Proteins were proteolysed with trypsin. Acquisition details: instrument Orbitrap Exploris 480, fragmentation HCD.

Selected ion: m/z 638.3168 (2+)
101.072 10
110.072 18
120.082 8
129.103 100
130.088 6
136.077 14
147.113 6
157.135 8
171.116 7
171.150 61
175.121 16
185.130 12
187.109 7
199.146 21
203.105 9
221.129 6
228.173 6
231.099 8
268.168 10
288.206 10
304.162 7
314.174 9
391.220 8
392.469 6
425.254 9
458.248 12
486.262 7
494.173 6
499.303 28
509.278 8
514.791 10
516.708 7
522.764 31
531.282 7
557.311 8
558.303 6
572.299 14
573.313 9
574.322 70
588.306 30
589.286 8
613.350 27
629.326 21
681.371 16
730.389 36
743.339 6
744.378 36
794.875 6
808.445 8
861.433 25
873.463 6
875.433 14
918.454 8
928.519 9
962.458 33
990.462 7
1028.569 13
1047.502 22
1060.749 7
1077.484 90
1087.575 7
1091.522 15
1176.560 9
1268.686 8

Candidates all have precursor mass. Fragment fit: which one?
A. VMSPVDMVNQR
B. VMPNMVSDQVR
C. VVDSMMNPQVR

The answer is VVDSMMNPQVR, option C. Matched fragment ions of the b and y series: 3 for A, 2 for B and 10 for C.

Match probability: 0.99
Fragment assignments: 101.072 [immonium Q], 171.150 [a2], 175.121 [y1], 199.146 [b2], 314.174 [b3], 499.303 [y4], 613.350 [y5], 744.378 [y6], 875.433 [y7], 962.458 [y8], 1077.484 [y9], 1176.560 [y10]